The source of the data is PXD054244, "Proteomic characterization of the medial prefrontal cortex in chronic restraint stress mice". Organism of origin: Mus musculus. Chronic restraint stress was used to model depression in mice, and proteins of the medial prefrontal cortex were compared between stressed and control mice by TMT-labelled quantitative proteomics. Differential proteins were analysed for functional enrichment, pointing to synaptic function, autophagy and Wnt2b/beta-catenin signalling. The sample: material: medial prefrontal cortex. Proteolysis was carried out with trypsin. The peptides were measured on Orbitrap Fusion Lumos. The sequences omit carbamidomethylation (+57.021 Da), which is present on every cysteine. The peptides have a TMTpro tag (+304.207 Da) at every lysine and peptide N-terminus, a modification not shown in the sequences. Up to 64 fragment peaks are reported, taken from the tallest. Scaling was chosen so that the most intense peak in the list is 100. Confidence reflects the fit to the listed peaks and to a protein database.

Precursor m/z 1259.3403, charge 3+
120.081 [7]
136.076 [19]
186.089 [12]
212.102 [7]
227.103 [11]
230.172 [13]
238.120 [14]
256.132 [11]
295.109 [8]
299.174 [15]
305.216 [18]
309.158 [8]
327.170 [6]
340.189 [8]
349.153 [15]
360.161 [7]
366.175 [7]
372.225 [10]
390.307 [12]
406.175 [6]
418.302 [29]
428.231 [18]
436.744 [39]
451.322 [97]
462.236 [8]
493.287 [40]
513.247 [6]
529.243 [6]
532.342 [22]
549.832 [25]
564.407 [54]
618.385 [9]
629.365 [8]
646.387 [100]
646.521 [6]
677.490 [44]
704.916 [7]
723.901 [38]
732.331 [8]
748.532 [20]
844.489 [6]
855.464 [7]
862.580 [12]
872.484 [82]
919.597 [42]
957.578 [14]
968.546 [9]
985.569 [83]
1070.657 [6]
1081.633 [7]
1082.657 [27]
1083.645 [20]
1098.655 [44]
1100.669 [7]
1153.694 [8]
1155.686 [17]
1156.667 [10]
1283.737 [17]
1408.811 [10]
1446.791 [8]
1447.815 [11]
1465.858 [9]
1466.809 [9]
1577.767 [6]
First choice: INNPELLGQYMIDAGTEFGPGTAYGNALIK (near certain, 99%)
Calculated monoisotopic mass: 3774.9788 Da; Precursor error: +5.4 ppm; Bonds covered: 19 of 29; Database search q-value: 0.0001; Organism: Mus musculus; Neutral mass: 3774.999 Da
Peaks accounted for: 120.081 = imm(F), 136.076 = imm(Y), 186.089 = GQ internal, 212.102 = NP internal, 227.103 = PE internal, 238.120 = PGT-H2O internal, 256.132 = PGT internal, 299.174 = LGQ internal, 305.216 = tag ion, 327.170 = PGTA internal, 340.189 = PEL internal, 349.153 = GQY internal, 360.161 = MID internal, 390.307 = a1, 406.175 = AYGN internal, 418.302 = b1, 451.322 = y1, 462.236 = LGQY internal, 532.342 = b2, 564.407 = y2, 618.385 = a3, 629.365 = b3-NH3, 646.387 = b3, 677.490 = y3, 704.916 = y11^2, 748.532 = y4, 844.489 = a5, 855.464 = b5-NH3, 862.580 = y5, 872.484 = b5, 919.597 = y6, 957.578 = a6, 968.546 = b6-NH3, 985.569 = b6, 1070.657 = a7, 1081.633 = b7-NH3, 1082.657 = y7, 1098.655 = b7, 1153.694 = y8, 1155.686 = b8, 1283.737 = b9, 1408.811 = y11, 1446.791 = b10, 1447.815 = y12-H2O, 1465.858 = y12